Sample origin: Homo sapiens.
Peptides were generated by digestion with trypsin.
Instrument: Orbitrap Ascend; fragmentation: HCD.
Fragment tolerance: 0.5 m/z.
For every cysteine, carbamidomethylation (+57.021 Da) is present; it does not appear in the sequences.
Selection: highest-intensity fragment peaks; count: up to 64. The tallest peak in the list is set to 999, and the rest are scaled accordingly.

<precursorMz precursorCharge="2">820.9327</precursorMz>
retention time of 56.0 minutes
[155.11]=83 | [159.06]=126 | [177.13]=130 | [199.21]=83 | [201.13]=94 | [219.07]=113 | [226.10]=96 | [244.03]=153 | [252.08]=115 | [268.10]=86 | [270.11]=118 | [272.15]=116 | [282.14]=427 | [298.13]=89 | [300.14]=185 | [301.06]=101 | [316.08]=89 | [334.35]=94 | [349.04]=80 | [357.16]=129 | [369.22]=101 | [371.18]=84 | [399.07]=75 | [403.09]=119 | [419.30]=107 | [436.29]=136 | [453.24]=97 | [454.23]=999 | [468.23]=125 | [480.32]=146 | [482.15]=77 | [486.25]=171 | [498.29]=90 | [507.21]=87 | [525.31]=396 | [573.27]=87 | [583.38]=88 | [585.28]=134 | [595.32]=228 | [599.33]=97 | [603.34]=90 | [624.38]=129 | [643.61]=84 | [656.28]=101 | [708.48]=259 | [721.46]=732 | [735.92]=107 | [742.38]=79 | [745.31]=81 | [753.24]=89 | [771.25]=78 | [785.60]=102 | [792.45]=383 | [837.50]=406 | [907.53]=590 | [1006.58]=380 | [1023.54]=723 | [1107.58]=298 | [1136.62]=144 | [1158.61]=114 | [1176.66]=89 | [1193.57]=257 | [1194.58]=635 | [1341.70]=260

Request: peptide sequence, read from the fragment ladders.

For precursor m/z 820.9327 and charge 2+: neutral mass 1639.851 Da.

y series (read from the C-terminus; start 19.018, water plus a proton):
y? 155.11: +136.09 = a stretch that the mass alone does not identify
y? 270.11: +115.00 = D
y? 357.16: +87.05 = S
y? 454.23: +97.07 = P
y? 525.31: +71.08 = A
y? 624.38: +99.07 = V
y? 721.46: +97.08 = P
y? 792.45: +70.99 = A
y? 907.53: +115.08 = D
y? 1006.58: +99.05 = V
y? 1107.58: +101.00 = T
y? 1194.58: +87.00 = S
y? 1341.70: +147.12 = F
From the end of the y ladder to the whole peptide (MH+): 299.16 = possibly L/I + W

From a start of one proton (1.007), the b ions read from the N-terminal end:
b2 201.13: +200.12 = possibly A + E, or L/I + S, or T + V
b3 300.14: +99.01 = V

The steps fix (200.12 Da)VFSTVDAPVAPSD(136.09 Da), where a mass stands for residues that they leave open.

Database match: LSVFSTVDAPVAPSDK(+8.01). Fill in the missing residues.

LS accounts for the 200.12 gap (calc. 200.116).
K(+8.01) accounts for the 136.09 gap (calc. 136.109).
Calculated mass 1639.855 Da; observed 1639.851 Da.

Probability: 99%
Labelled peaks:
* 155.11 = y(1)
* 201.13 = b(2)
* 270.11 = y(2)
* 272.15 = a(3)
* 282.14 = b(3)-H2O
* 300.14 = b(3)
* 357.16 = y(3)
* 419.30 = a(4)
* 436.29 = y(4)-H2O
* 454.23 = y(4)
* 525.31 = y(5)
* 624.38 = y(6)
* 721.46 = y(7)
* 792.45 = y(8)
* 907.53 = y(9)
* 1006.58 = y(10)
* 1107.58 = y(11)
* 1176.66 = y(12)-H2O
* 1194.58 = y(12)
* 1341.70 = y(13)